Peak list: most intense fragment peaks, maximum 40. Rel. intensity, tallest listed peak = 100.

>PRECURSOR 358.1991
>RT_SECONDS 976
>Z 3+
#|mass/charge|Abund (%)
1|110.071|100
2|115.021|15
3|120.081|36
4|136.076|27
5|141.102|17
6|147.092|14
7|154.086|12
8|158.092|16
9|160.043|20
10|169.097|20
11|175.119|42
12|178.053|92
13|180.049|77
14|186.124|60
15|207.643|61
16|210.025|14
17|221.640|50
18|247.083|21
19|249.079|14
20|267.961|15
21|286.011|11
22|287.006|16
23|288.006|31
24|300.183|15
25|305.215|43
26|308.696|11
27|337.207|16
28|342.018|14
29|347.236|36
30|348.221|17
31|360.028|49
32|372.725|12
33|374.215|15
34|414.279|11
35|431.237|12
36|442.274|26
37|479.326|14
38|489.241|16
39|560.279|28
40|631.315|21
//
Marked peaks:
mz,ion
175.119,y1 +R
374.215,y3 +QA
489.241,y4 +D
560.279,y5 +A
631.315,y6 +A
442.274,b1 +(tmtpro)-H
221.640,b1^2
158.092,y1-NH3
414.279,a1
110.071,immonium H
305.215,intact tag
Candidate sequences:
- (tmtpro)-HAADQAR: 0.98
Modifications: a TMTpro tag on the N-terminus
Formula: C38[13C]7H74N14[15N]2O14
Monoisotopic mass: 1071.5746 Da
Precursor error: +0.8 ppm
Matched intensity: 32%

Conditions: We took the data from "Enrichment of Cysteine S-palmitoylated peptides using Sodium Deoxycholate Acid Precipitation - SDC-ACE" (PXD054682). The study covers Acyrthosiphon pisum and Mus musculus. Sample conditions: material: tissue membrane protein fraction (pooled TMT mix of six tissues); tmt channels: kidney, heart, brain, liver, brown adipose tissue, white adipose tissue (2 replicates each), tissue mixture; extract: SDC-ACE enriched de-palmitoylated peptides; method: TMTpro labelling, high pH RP fractionation, Orbitrap Exploris 480, HCD; fraction: high pH fraction 05. The digest was prepared with trypsin. Precursors were fragmented using HCD.